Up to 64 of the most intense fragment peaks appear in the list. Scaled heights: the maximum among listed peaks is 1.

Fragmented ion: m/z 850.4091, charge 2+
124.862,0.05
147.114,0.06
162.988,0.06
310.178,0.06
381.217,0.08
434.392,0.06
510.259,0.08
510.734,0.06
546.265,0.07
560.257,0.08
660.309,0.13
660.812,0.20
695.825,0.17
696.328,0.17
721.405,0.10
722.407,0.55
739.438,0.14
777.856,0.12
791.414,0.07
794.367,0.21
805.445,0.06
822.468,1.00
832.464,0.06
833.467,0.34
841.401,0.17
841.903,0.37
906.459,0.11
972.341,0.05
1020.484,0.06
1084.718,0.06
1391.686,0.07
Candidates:
* QADREGHPEVAEAYK [very high]
Modifications: none
Elemental formula: C72H110N22O26
Matched intensity: 42%
From protein: Ferritin- like diiron domain protein (DEACI_0288, A0A8S0WDX7)
Species: Acididesulfobacillus acetoxydans
Measured neutral mass: 1698.804 Da
Labelled peaks: {"841.903": "precursor-NH3²⁺", "794.367": "b7", "660.812": "b12²⁺ iso1", "696.328": "b13²⁺ iso1", "695.825": "b13²⁺", "841.401": "precursor-H2O²⁺", "660.309": "b12²⁺", "777.856": "y14-NH3²⁺", "906.459": "y8", "560.257": "b10²⁺", "510.259": "y4", "381.217": "y3", "310.178": "y2", "147.114": "y1", "510.734": "b9²⁺"}

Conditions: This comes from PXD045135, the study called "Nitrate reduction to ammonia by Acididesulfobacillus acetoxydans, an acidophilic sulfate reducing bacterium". In terms of species, the sample is from Acididesulfobacillus acetoxydans. Experimental condition: strain: DSM 29876; material: cells; medium: anoxic basal medium with glycerol and yeast extract; time: mid-exponential phase; treatment: sulfate as electron acceptor (20 mM sulfate). Digestion of the proteins employed trypsin. Fragment spectra were generated by HCD and measured on Orbitrap Exploris 480.